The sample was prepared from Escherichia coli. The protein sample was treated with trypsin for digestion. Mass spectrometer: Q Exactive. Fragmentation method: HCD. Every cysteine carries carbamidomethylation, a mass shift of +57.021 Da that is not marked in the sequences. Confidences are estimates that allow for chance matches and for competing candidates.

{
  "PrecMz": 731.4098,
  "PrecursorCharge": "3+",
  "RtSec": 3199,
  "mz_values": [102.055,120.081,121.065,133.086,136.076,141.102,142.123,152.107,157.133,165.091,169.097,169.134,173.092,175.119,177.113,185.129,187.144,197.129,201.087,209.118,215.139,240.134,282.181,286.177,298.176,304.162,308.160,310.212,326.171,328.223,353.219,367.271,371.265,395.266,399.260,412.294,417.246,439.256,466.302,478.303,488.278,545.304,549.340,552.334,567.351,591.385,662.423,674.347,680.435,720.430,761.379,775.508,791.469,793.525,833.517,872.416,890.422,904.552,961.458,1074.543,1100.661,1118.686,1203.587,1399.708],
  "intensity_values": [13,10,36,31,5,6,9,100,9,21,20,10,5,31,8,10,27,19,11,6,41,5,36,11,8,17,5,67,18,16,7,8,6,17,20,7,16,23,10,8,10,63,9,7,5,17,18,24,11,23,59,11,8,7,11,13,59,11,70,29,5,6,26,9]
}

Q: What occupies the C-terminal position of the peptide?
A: Arginine (R).

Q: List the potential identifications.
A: LTIAPALLK(cr)ELAESEGAIER (confidence 99%)

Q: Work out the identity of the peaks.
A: 175.12 is y1, 304.16 is y2, 417.25 is y3, 488.28 is y4, 545.30 is y5, 674.35 is y6, 761.38 is y7, 890.42 is y8, 961.46 is y9, 1074.54 is y10, 1203.59 is y11, 1399.71 is y12, 215.14 is b2, 328.22 is b3, 399.26 is b4, 567.35 is b6, 680.44 is b7, 793.53 is b8, 1118.69 is b10, 872.42 is y8-H2O, 197.13 is b2-H2O, 310.21 is b3-H2O, 478.30 is b5-H2O, 549.34 is b6-H2O, 662.42 is b7-H2O, 775.51 is b8-H2O, 187.14 is a2, 371.27 is a4, 141.10 is int. AP-CO, 157.13 is int. IA-CO, 169.10 is int. AP, 173.09 is int. AE-CO, 185.13 is int. IA, 201.09 is int. AE, 240.13 is int. APA, 282.18 is int. IAP, 286.18 is int. TIA, 298.18 is int. K(cr)E-CO, 308.16 is int. K(cr)E-H2O, 326.17 is int. K(cr)E, 353.22 is int. IAPA, 395.27 is int. PALL, 439.26 is int. LK(cr)E, 591.39 is int. PALLK(cr), 720.43 is int. PALLK(cr)E, 102.06 is imm. E

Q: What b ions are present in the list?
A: b2, b3, b4, b6, b7, b8 and b10.

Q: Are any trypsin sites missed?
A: No missed cleavages.

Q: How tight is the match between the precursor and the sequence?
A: Calc. m/z 731.4106, error -1.1 ppm.

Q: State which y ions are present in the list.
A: y1, y2, y3, y4, y5, y6, y7, y8, y9, y10, y11 and y12.